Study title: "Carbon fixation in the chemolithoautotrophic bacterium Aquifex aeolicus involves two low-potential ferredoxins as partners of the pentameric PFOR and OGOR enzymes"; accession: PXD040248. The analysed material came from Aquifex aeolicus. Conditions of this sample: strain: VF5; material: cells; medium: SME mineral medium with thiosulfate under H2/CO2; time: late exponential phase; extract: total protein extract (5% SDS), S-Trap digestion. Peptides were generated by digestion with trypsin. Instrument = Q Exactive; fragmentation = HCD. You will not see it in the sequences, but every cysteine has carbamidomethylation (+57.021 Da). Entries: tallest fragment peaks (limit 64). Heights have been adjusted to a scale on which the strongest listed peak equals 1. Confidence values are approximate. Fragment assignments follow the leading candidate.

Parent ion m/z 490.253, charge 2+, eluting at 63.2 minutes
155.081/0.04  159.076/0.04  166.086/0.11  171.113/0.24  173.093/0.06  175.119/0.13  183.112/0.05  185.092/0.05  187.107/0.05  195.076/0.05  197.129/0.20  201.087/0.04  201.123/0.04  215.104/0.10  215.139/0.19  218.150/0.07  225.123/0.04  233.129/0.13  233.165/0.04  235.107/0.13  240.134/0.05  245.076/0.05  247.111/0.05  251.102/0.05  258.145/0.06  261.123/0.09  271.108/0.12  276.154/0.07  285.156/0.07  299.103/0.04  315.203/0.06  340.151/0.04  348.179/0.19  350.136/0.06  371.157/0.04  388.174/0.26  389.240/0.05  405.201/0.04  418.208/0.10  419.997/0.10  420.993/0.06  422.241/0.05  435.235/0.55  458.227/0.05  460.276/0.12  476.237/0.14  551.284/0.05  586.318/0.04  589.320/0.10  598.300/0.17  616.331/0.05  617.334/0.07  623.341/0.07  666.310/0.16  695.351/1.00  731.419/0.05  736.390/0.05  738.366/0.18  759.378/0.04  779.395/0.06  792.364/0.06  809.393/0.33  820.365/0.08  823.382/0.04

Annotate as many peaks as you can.
175.119: y1 +R, 435.235: y3 +PY, 598.300: y4 +Y, 695.351: y5 +P, 348.179: y5++, 809.393: y6 +N, 405.201: y6++, 171.113: b2 +GI, 285.156: b3 +N, 418.208: y3-NH3, 792.364: y6-NH3, 233.129: int. PY-CO, 261.123: int. PY

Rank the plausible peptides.
- GINPYPYR: 0.99
Likely co-fragmented peptide: EALDEAGFK, 2+, precursor 490.24. Ions: 201.087: b2, 422.241: y4, 551.284: y5, 666.310: y6, 779.395: y7